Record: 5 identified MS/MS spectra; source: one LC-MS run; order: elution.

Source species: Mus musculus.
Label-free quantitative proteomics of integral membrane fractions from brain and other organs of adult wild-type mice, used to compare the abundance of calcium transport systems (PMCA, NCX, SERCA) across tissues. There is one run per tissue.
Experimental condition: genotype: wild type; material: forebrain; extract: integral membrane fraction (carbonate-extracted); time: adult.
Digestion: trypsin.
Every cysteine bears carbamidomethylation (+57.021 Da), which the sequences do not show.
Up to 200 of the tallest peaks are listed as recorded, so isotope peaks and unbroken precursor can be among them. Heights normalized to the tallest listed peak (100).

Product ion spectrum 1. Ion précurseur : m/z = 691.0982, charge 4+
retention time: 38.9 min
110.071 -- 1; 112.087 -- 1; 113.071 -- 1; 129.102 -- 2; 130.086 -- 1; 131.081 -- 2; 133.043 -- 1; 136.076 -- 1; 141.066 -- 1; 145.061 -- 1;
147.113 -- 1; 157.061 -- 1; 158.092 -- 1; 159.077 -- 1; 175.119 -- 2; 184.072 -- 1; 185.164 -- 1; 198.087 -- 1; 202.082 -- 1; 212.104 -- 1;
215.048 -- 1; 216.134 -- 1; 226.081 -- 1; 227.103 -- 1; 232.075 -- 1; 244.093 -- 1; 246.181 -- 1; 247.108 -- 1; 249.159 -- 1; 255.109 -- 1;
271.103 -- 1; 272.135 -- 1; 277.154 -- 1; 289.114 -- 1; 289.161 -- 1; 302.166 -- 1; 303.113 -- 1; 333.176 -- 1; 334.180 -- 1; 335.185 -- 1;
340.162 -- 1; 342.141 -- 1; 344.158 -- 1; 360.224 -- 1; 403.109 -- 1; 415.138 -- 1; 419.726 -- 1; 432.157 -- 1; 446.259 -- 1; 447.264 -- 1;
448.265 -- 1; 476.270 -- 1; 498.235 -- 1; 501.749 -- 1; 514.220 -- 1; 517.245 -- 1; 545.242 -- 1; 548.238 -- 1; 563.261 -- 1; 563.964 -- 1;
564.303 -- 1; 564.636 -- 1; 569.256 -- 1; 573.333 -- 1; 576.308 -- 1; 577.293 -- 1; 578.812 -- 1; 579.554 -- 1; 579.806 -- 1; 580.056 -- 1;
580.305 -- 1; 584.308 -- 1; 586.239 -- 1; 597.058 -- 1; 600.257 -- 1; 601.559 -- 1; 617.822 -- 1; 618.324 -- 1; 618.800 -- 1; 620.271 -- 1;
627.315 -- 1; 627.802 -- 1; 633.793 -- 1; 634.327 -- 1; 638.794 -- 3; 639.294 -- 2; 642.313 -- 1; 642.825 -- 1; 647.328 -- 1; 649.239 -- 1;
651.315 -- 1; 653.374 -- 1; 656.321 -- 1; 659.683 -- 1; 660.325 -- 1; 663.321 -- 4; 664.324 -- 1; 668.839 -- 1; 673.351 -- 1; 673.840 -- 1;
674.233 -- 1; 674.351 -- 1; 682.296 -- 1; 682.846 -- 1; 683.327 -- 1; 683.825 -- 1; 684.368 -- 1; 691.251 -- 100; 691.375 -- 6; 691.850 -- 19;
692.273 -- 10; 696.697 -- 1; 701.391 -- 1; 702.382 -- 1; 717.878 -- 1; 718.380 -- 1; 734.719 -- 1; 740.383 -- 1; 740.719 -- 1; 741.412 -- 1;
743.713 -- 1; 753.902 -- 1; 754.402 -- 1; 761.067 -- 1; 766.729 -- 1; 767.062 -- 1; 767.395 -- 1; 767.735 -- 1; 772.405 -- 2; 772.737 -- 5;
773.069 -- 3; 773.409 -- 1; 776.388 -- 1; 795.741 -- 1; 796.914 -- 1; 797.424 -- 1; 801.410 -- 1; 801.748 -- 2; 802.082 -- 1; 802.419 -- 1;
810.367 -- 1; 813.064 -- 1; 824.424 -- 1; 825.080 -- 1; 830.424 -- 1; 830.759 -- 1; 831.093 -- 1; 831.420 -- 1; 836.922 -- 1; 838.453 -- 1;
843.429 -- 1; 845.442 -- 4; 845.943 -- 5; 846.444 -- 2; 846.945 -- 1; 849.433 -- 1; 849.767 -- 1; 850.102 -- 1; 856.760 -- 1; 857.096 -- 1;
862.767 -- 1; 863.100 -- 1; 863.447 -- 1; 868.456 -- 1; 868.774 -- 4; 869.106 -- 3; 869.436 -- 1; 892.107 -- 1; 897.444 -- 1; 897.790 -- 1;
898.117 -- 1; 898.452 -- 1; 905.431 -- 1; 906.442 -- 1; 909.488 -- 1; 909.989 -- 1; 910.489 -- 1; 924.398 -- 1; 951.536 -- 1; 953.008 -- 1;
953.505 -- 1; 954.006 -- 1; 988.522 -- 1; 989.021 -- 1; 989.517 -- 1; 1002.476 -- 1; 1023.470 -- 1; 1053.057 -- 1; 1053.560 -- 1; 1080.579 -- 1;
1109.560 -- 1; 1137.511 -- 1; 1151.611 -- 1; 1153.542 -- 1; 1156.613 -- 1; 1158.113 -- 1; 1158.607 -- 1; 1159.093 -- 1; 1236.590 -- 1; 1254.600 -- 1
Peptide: ASGGSSPNQASKPSASLSSHNRPPVQGR
Confidence: probable
Ion assignments: 110.071 (imm(H)) | 112.087 (imm(R-17)) | 131.081 (a2) | 141.066 (b2-18) | 158.092 (y1-17) | 159.077 (b2) | 175.119 (y1) | 184.072 (internal-SGG-18) | 198.087 (b3-18) | 202.082 (internal-SGG) | 255.109 (b4-18) | 289.114 (internal-SGGS) | 340.162 (internal-PNQ) | 342.141 (b5-18) | 563.964 (y16^3+) | 564.303 (y16^3+ iso1) | 564.636 (y16^3+ iso2) | 617.822 (y11^2+) | 618.324 (y11^2+ iso1) | 653.374 (y6) | 717.878 (y13^2+) | 718.380 (y13^2+ iso1) | 772.405 (y22^3+) | 772.737 (y22^3+ iso1) | 773.069 (y22^3+ iso2) | 773.409 (y22^3+ iso3) | 796.914 (y15^2+) | 801.410 (b25^3+) | 830.424 (y24^3+) | 836.922 (y16-17^2+) | 845.442 (y16^2+) | 845.943 (y16^2+ iso1) | 846.444 (y16^2+ iso2) | 846.945 (y16^2+ iso3) | 849.433 (y25^3+) | 897.444 (y27^3+) | 909.488 (y17^2+) | 909.989 (y17^2+ iso1) | 910.489 (y17^2+ iso2) | 953.008 (y18^2+) | 953.505 (y18^2+ iso1) | 954.006 (y18^2+ iso2) | 988.522 (y19^2+) | 989.021 (y19^2+ iso1) | 989.517 (y19^2+ iso2) | 1158.113 (y22^2+) | 1158.607 (y22^2+ iso1)

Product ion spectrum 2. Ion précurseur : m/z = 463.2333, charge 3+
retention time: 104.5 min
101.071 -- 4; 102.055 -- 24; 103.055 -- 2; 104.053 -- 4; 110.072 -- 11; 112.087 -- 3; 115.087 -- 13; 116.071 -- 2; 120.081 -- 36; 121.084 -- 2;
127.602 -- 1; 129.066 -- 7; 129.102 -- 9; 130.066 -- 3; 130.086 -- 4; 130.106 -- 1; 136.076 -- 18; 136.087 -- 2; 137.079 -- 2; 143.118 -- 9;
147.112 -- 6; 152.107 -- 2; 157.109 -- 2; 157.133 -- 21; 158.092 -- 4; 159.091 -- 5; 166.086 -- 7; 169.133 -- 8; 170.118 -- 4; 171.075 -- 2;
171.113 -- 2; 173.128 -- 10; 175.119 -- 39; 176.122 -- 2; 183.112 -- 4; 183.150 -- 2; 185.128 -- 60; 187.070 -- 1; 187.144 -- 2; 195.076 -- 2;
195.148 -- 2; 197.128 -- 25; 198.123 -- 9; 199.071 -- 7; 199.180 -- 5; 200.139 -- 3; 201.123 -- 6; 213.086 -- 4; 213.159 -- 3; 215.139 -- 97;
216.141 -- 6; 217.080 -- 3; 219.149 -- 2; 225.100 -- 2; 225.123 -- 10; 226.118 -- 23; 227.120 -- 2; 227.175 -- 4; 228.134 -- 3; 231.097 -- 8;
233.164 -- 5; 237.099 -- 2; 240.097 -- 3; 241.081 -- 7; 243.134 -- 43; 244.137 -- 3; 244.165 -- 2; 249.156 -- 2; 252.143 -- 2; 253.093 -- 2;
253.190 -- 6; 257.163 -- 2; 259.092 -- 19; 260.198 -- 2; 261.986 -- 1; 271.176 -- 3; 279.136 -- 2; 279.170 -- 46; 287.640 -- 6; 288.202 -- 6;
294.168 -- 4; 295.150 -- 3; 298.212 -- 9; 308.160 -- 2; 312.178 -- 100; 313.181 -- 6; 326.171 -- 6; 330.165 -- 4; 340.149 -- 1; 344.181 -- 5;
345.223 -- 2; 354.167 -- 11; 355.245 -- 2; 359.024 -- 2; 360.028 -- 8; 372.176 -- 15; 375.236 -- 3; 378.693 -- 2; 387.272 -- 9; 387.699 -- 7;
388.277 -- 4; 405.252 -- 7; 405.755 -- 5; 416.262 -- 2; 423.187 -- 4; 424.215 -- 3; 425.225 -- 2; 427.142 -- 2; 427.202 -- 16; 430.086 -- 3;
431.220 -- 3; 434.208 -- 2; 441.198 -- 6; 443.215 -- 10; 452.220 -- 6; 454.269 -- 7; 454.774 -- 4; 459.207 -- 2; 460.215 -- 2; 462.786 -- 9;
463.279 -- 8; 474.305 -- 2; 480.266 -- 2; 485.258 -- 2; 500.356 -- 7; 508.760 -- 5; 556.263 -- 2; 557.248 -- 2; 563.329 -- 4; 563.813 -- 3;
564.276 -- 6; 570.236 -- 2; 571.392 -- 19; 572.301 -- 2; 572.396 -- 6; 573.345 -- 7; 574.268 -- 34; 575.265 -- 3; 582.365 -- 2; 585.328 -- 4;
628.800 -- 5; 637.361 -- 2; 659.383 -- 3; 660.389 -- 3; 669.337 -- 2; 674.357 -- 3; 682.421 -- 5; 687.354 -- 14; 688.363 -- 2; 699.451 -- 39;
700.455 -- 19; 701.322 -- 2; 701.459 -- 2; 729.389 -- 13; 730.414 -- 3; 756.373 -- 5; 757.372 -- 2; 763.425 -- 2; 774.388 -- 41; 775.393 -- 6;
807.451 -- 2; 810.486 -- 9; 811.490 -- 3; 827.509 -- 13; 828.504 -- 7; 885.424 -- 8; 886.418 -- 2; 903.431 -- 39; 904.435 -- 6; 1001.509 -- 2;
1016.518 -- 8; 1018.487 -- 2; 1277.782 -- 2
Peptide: LEEIESLFDHR
Confidence: confident
Ion assignments: 102.055 (imm(E)) | 110.072 (imm(H)) | 112.087 (imm(R-17)) | 120.081 (imm(F)) | 121.084 (imm(F) iso1) | 157.109 (y1-18) | 158.092 (y1-17) | 173.128 (internal-SL-28) | 175.119 (y1) | 176.122 (y1 iso1) | 183.112 (internal-SL-18) | 199.071 (internal-ES-18) | 201.123 (internal-SL) | 215.139 (a2) | 216.141 (a2 iso1) | 217.080 (internal-ES) | 225.100 (internal-DH-28) | 225.123 (b2-18) | 231.097 (internal-EE-28) | 241.081 (internal-EE-18) | 243.134 (b2) | 244.137 (b2 iso1) | 253.093 (internal-DH) | 259.092 (internal-EE) | 287.640 (y4^2+) | 294.168 (y2-18) | 295.150 (y2-17) | 312.178 (y2) | 313.181 (y2 iso1) | 330.165 (internal-IES) | 344.181 (y5^2+) | 354.167 (b3-18) | 372.176 (b3) | 378.693 (y6-18^2+) | 387.699 (y6^2+) | 427.202 (y3) | 443.215 (y7-18^2+) | 452.220 (y7^2+) | 459.207 (internal-EIES) | 485.258 (b4) | 508.760 (y8^2+) | 556.263 (y4-18) | 557.248 (y4-17) | 564.276 (y9-18^2+) | 574.268 (y4) | 628.800 (y10-18^2+) | 687.354 (y5) | 688.363 (y5 iso1) | 756.373 (y6-18) | 757.372 (y6-18 iso1) | 774.388 (y6) | 775.393 (y6 iso1) | 885.424 (y7-18) | 903.431 (y7) | 904.435 (y7 iso1) | 1016.518 (y8)

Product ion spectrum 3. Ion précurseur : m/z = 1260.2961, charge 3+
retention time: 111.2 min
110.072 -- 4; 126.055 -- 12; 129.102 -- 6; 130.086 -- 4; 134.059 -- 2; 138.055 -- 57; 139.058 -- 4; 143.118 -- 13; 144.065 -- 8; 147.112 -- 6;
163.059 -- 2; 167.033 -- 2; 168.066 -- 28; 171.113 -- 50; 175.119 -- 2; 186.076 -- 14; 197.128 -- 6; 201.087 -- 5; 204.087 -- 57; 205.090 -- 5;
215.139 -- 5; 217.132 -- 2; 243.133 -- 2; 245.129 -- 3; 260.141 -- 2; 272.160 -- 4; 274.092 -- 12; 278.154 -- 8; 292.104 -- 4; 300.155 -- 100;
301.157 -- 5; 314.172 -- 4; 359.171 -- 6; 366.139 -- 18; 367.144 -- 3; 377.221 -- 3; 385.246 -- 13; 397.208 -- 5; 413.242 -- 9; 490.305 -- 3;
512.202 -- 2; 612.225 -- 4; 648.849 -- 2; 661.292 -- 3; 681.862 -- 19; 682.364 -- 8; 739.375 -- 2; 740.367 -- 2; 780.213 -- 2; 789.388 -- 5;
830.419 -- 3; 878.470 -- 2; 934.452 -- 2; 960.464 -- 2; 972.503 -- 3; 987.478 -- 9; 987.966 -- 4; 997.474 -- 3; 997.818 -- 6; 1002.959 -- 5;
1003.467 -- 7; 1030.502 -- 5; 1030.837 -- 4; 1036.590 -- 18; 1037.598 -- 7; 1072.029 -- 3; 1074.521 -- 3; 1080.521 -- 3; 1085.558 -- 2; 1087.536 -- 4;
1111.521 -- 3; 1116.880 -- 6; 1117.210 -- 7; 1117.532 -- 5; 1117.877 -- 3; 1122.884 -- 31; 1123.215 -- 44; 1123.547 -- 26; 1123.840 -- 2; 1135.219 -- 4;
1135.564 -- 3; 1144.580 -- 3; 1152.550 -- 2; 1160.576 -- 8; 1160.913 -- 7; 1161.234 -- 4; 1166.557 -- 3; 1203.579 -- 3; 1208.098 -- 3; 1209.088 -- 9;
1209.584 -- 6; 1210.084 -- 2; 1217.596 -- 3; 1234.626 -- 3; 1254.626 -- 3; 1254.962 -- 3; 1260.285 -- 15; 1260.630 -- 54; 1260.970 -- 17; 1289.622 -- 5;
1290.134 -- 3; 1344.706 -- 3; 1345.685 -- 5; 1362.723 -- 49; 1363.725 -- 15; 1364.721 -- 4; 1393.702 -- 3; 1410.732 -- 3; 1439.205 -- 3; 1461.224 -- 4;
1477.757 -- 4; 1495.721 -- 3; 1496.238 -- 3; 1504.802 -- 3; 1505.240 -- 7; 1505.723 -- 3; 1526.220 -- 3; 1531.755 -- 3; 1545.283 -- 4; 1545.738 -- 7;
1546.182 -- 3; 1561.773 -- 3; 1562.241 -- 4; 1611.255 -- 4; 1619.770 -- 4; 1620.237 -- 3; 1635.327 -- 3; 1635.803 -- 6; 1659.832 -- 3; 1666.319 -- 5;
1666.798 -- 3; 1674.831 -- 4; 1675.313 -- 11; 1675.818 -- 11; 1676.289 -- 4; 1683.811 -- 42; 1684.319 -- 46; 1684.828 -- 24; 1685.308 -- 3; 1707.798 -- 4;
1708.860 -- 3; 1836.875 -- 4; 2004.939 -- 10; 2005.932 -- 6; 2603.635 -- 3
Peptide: VAEIPFNSTNKYQLSIHETEDPNDNRYLLVMK
Confidence: confident
Ion assignments: 110.072 (imm(H)) | 129.102 (y1-18) | 130.086 (y1-17) | 143.118 (a2) | 147.112 (y1) | 171.113 (b2) | 201.087 (internal-AE) | 215.139 (internal-EI-28) | 217.132 (internal-PF-28) | 243.133 (internal-EI) | 245.129 (internal-PF) | 260.141 (y2-18) | 272.160 (a3) | 278.154 (y2) | 300.155 (b3) | 301.157 (b3 iso1) | 314.172 (internal-AEI) | 359.171 (internal-PFN) | 377.221 (y3) | 385.246 (a4) | 413.242 (b4) | 490.305 (y4) | 661.292 (internal-PFNSTN) | 681.862 (y11^2+) | 682.364 (y11^2+ iso1) | 739.375 (y12^2+) | 987.478 (y16^2+) | 1036.590 (y8) | 1037.598 (y8 iso1) | 1087.536 (y18^2+) | 1160.576 (y29^3+) | 1160.913 (y29^3+ iso1) | 1208.098 (y20^2+) | 1209.088 (b21^2+) | 1209.584 (b21^2+ iso1) | 1210.084 (b21^2+ iso2) | 1254.626 (p-17^3+) | 1254.962 (p-17^3+ iso1) | 1289.622 (y21^2+) | 1290.134 (y21^2+ iso1) | 1344.706 (y11-18) | 1345.685 (y11-17) | 1362.723 (y11) | 1363.725 (y11 iso1) | 1364.721 (y11 iso2) | 1461.224 (y24^2+) | 1477.757 (y12) | 1495.721 (y25-18^2+) | 1561.773 (y26^2+) | 1635.327 (y27^2+) | 1674.831 (b15-18) | 1675.313 (y28-17^2+) | 1675.818 (y28-17^2+ iso1) | 1683.811 (y28^2+) | 1684.319 (y28^2+ iso1) | 1684.828 (y28^2+ iso2) | 1836.875 (y15)

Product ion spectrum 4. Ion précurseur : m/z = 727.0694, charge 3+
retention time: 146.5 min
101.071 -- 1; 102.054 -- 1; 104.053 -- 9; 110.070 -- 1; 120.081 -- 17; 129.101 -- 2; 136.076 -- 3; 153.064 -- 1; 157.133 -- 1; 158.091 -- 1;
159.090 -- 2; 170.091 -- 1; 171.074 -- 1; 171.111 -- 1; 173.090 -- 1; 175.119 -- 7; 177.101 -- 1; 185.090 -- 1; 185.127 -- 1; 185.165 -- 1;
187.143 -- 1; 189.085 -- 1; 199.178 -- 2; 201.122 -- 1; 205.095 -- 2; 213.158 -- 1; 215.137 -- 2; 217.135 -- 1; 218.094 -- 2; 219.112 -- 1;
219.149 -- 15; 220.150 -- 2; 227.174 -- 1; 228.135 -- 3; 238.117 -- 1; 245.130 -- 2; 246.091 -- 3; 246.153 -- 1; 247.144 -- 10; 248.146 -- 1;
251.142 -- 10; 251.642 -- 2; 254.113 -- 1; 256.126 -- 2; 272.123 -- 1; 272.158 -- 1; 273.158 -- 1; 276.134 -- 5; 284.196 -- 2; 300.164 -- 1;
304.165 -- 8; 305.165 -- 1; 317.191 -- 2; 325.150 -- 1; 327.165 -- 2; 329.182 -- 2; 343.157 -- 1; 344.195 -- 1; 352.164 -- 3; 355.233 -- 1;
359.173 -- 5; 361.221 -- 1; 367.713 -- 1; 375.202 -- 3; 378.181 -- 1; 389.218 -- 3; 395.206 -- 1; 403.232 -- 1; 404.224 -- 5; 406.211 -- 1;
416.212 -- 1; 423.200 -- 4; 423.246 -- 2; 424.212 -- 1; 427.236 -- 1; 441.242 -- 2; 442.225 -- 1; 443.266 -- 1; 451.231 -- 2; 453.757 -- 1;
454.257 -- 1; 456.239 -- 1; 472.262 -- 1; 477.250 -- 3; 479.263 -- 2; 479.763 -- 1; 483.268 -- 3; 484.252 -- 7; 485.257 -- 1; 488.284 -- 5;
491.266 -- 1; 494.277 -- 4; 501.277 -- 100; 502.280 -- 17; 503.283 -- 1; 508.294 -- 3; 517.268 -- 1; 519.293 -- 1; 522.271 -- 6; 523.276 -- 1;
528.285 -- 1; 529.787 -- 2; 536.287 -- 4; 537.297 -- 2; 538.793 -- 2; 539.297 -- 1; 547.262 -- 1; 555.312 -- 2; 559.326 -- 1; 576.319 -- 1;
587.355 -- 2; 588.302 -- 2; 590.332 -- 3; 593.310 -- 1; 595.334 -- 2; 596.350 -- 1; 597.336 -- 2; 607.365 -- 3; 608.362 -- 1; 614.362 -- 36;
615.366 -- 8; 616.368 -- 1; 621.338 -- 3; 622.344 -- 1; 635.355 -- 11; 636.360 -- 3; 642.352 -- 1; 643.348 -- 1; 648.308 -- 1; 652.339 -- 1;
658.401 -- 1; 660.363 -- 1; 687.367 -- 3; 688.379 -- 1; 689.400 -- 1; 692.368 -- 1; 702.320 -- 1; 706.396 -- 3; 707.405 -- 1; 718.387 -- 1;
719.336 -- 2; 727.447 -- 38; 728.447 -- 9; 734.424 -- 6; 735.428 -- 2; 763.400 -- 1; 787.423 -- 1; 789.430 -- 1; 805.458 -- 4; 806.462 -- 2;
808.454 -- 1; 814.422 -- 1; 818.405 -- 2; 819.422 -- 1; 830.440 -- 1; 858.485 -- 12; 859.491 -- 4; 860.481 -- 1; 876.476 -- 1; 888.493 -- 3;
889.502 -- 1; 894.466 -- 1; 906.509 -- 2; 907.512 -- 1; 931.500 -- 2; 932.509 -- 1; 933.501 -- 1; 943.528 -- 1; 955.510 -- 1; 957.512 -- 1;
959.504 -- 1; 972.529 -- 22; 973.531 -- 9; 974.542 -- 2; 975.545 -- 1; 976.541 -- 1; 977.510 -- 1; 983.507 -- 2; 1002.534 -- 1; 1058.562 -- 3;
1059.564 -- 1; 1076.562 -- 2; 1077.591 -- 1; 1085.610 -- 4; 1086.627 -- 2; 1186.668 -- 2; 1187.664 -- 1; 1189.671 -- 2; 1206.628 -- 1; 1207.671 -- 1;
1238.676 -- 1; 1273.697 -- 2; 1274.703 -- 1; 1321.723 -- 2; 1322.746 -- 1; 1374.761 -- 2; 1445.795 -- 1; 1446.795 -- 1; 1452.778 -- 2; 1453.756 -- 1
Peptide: VFGFAIVATSTLNMLIPSAAR
Confidence: confident
Ion assignments: 104.053 (imm(M)) | 120.081 (imm(F)) | 157.133 (internal-AI-28) | 158.091 (y1-17) | 171.074 (internal-TS-18) | 171.111 (internal-VA) | 173.090 (internal-AT) | 175.119 (y1) | 177.101 (internal-FG-28) | 185.090 (internal-PS) | 185.127 (internal-AI) | 185.165 (internal-IV-28) | 187.143 (internal-TL-28) | 189.085 (internal-TS) | 199.178 (internal-LI-28) | 205.095 (internal-FG) | 213.158 (internal-IV) | 215.137 (internal-TL) | 217.135 (internal-ML-28) | 218.094 (internal-NM-28) | 219.112 (internal-FA) | 219.149 (a2) | 220.150 (a2 iso1) | 227.174 (internal-LI) | 228.135 (internal-LN) | 238.117 (internal-PSA-18) | 245.130 (internal-ML) | 246.091 (internal-NM) | 246.153 (y2) | 247.144 (b2) | 248.146 (b2 iso1) | 251.142 (y5^2+) | 251.642 (y5^2+ iso1) | 256.126 (internal-PSA) | 276.134 (internal-GFA) | 284.196 (internal-AIV) | 300.164 (y3-17) | 304.165 (b3) | 305.165 (b3 iso1) | 317.191 (y3) | 327.165 (internal-PSAA) | 329.182 (internal-TLN) | 352.164 (internal-FGF) | 355.233 (internal-AIVA) | 359.173 (internal-LNM) | 389.218 (internal-GFAI) | 404.224 (y4) | 416.212 (internal-STLN) | 423.200 (internal-FGFA) | 451.231 (b4) | 472.262 (internal-LNML) | 483.268 (y5-18) | 484.252 (y5-17) | 485.257 (y5-17 iso1) | 494.277 (a5) | 501.277 (y5) | 502.280 (y5 iso1) | 503.283 (y5 iso2) | 522.271 (b5) | 523.276 (b5 iso1) | 596.350 (y6-18) | 597.336 (y6-17) | 614.362 (y6) | 615.366 (y6 iso1) | 616.368 (y6 iso2) | 635.355 (b6) | 636.360 (b6 iso1) | 734.424 (b7) | 735.428 (b7 iso1) | 805.458 (b8) | 806.462 (b8 iso1) | 858.485 (y8) | 859.491 (y8 iso1) | 888.493 (b9-18) | 889.502 (b9-18 iso1) | 906.509 (b9) | 907.512 (b9 iso1) | 955.510 (y9-17) | 972.529 (y9) | 973.531 (y9 iso1) | 974.542 (y9 iso2) | 975.545 (y9 iso3) | 1085.610 (y10) | 1186.668 (y11) | 1187.664 (y11 iso1) | 1189.671 (b12-18) | 1207.671 (b12) | 1273.697 (y12) | 1274.703 (y12 iso1) | 1321.723 (b13)

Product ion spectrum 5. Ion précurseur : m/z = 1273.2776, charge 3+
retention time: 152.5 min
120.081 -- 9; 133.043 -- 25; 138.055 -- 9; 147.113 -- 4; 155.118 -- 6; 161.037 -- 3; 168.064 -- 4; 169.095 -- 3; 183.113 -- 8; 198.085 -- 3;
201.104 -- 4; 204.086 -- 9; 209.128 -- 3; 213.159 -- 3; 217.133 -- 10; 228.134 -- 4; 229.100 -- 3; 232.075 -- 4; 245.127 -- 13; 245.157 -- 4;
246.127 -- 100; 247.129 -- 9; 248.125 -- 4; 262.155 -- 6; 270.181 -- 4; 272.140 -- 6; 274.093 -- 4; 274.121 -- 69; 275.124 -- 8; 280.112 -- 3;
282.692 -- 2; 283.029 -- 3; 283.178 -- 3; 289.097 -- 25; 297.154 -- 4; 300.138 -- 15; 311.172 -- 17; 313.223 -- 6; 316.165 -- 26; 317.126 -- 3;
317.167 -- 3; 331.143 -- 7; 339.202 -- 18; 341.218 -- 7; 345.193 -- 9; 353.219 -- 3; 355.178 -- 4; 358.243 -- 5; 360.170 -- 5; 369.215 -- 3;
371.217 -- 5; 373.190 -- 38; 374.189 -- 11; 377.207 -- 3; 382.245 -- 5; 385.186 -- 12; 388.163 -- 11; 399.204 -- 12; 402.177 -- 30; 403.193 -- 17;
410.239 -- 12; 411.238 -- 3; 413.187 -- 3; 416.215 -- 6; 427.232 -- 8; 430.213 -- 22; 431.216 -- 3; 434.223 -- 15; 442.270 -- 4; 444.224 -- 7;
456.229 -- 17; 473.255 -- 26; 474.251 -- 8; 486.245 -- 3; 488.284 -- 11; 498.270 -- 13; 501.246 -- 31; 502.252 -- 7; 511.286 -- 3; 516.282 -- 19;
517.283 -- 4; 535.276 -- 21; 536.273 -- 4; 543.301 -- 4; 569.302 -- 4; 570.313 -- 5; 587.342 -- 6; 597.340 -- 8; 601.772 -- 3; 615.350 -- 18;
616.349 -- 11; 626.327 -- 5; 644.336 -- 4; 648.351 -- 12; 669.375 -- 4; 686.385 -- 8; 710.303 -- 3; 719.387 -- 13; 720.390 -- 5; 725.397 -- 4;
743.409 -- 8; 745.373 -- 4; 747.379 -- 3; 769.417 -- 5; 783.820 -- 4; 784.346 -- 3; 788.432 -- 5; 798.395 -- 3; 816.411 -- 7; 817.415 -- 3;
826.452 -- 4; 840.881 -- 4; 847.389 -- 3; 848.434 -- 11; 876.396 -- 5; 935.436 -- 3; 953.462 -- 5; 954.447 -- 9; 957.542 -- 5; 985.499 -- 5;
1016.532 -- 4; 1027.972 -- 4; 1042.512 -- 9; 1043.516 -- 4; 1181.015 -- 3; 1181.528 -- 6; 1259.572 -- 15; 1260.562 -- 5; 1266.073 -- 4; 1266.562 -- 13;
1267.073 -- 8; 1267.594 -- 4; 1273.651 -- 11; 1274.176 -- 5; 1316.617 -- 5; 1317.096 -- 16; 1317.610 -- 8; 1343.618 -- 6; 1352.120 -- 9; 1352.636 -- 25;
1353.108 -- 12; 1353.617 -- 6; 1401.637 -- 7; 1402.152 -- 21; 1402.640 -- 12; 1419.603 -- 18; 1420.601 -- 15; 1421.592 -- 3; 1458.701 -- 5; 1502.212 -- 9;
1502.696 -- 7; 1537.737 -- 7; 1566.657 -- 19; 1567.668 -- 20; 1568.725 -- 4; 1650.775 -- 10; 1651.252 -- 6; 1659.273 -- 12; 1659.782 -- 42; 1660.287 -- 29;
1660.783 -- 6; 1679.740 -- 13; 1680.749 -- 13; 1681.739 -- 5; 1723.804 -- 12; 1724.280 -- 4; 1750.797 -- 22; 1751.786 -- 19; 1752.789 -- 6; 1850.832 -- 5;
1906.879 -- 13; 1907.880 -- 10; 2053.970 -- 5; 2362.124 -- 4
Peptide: CLVGAPFASLVATGLCFFGVALFCGCGHEALTGTEK
Confidence: confident
Ion assignments: 120.081 (imm(F)) | 133.043 (a1) | 147.113 (y1) | 169.095 (internal-AP) | 213.159 (internal-LV) | 217.133 (internal-PF-28) | 228.134 (internal-VGA) | 245.127 (internal-PF) | 246.127 (a2) | 247.129 (a2 iso1) | 270.181 (internal-LVG) | 274.121 (b2) | 275.124 (b2 iso1) | 316.165 (y6-17^2+) | 331.143 (internal-GLC) | 341.218 (internal-LVGA) | 345.193 (a3) | 355.178 (b3-18) | 360.170 (y3-17) | 373.190 (b3) | 374.189 (b3 iso1) | 377.207 (y3) | 416.215 (y4-18) | 430.213 (b4) | 431.216 (b4 iso1) | 434.223 (y4) | 473.255 (a5) | 501.246 (b5) | 502.252 (b5 iso1) | 516.282 (internal-PFASL) | 517.283 (internal-PFASL iso1) | 535.276 (y5) | 601.772 (y11^2+) | 615.350 (internal-PFASLV) | 616.349 (internal-PFASLV iso1) | 648.351 (y6) | 710.303 (y13^2+) | 719.387 (y7) | 720.390 (y7 iso1) | 745.373 (b7) | 798.395 (b8-18) | 816.411 (b8) | 817.415 (b8 iso1) | 848.434 (y8) | 985.499 (y9) | 1016.532 (b10) | 1042.512 (y10) | 1043.516 (y10 iso1) | 1181.015 (y21^2+) | 1259.572 (y12) | 1266.073 (y23^2+) | 1267.594 (p-17^3+) | 1316.617 (y24^2+) | 1343.618 (y25-17^2+) | 1352.120 (y25^2+) | 1401.637 (y26^2+) | 1419.603 (y13) | 1420.601 (y13 iso1) | 1566.657 (y14) | 1567.668 (y14 iso1) | 1650.775 (y31-17^2+) | 1659.273 (y31^2+) | 1659.782 (y31^2+ iso1) | 1660.287 (y31^2+ iso2) | 1660.783 (y31^2+ iso3) | 1679.740 (y15) | 1680.749 (y15 iso1) | 1681.739 (y15 iso2) | 1750.797 (y16) | 1751.786 (y16 iso1) | 1752.789 (y16 iso2) | 1906.879 (y18) | 1907.880 (y18 iso1) | 2053.970 (y19)